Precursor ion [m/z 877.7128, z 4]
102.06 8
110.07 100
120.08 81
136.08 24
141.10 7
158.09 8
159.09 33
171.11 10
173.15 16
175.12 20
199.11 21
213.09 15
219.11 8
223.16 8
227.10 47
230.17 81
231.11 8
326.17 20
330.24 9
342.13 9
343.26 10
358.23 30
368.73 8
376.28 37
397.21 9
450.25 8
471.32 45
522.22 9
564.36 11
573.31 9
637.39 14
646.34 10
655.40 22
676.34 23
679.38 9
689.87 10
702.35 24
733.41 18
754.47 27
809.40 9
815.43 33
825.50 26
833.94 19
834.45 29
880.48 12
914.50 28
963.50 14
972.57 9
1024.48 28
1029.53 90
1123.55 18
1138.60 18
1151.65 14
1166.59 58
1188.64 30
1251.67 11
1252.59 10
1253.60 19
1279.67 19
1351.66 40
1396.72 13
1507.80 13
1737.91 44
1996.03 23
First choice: (tmt)-QIPSVAFTDPEVAWAGLTEDEC(cam)K(tmt)EK(tmt)
Match confidence: 90%
Elemental formula: C148[13C]12H250N33[15N]3O49S | Monoisotopic mass: 3506.8212 Da | Mass error: +0.3 ppm | Share of listed intensity explained: 41% | Backbone bonds with an ion: 11 of 24 | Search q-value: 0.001 | Order taken from the database: P3-S4, T8-D9, P10-W14, G16-D20, E21-E24
Peaks accounted for:
102.06 → E immonium
120.08 → F immonium
159.09 → W immonium
230.17 → whole tag
326.17 → internal PEV
330.24 → a1
342.13 → internal DPE
358.23 → b1
376.28 → y1
397.21 → internal PEVA
471.32 → b2
637.39 → b4-H2O
655.40 → b4
754.47 → b5
825.50 → b6
833.94 → y10^2
834.45 → y10^2 iso1
972.57 → b7
1151.65 → y5
1188.64 → b9
1396.72 → b11-H2O
1737.91 → y11

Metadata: Sample organism: Cupriavidus necator H16. Experimental condition: strain: H16; material: cells. Protease for the digest: trypsin. Acquired on Q Exactive. Processing: isotope clusters collapsed and converted to charge 1; other peaks left as measured.